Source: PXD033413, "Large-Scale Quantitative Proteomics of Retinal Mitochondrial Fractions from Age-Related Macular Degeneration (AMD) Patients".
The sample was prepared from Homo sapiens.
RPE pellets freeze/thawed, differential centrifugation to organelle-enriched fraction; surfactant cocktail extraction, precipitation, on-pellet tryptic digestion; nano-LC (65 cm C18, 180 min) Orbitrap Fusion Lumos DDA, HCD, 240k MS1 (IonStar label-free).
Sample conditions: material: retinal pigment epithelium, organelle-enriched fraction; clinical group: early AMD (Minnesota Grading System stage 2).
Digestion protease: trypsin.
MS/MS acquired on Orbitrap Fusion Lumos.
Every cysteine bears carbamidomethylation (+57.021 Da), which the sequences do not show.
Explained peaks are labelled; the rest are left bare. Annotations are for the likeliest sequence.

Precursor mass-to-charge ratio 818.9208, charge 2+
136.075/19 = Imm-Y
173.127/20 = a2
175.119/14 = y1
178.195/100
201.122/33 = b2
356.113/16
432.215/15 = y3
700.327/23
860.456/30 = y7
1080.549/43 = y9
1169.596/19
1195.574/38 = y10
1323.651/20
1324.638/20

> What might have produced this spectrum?
SLIQDGYMALLEQR
Confidence: near certain

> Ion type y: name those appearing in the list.
y1, y3, y7, y9 and y10.

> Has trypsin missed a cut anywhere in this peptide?
The peptide contains none.